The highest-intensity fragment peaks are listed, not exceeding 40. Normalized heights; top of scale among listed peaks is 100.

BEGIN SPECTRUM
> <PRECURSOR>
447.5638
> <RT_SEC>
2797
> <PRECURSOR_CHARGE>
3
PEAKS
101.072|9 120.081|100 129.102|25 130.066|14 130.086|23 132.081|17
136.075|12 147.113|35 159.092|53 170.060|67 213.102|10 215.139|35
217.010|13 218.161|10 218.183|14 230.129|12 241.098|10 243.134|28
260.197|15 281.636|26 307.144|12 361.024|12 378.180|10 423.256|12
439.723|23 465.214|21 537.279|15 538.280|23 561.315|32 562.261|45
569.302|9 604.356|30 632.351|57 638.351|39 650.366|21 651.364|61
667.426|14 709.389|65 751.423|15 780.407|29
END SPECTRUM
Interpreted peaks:
- y(1), 147.11
- y(3), 307.14
- y(4), 378.18
- y(5), 465.21
- y(6), 562.26
- y(6)++, 281.64
- b(5), 561.32
- b(6), 632.35
- y(1)-H2O, 129.10
- y(1)-NH3, 130.09
- a(6), 604.36
- imm F, 120.08
- imm Y, 136.08
Interpretation: RYVAAAFPSACGK
Confidence: 99%
Close rivals: nothing close
Modifications: none
Formula: C60H93N17O16S
Calculated monoisotopic mass: 1339.6707 Da
Precursor error: -0.8 ppm
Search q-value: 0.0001
Taxon: Mus musculus

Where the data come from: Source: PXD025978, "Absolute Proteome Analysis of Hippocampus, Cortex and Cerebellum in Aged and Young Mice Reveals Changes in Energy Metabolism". The sample originates from Mus musculus. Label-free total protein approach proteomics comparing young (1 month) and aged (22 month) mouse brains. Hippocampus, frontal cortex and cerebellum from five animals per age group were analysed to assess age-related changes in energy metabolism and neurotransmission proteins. The sample: strain: C57BL/10J; extract: SDS lysate, MED FASP LysC and trypsin digest. Protein digestion was performed with trypsin. Spectra were recorded on Q Exactive HF using HCD fragmentation.